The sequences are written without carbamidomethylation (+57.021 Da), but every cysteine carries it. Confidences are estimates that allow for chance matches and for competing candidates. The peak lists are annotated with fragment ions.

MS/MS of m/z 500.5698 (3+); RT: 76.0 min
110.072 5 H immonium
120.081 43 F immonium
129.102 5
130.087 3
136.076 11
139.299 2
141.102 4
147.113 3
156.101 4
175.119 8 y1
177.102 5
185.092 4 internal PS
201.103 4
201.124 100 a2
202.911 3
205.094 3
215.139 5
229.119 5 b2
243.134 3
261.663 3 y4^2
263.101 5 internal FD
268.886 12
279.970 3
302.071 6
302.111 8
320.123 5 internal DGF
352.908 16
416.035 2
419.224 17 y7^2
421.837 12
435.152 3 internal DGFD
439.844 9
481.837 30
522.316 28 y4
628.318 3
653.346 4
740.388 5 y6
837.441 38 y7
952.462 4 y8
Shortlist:
#1 DIDGFDPSMPHIR (99%)
Chemical formula: C65H98N18O21S
Precursor mass error: +0.1 ppm
Bond coverage: 6 of 12
Residues the ladder does not order: D1-I2, D3-F5, S8-M9, P10-I12

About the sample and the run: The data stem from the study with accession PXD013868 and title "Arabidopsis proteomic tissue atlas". The sample was sourced from Arabidopsis thaliana. Experimental condition: strain: Columbia-0; genotype: wild type. The protease here was trypsin. How were the spectra acquired? On Q Exactive HF, using HCD.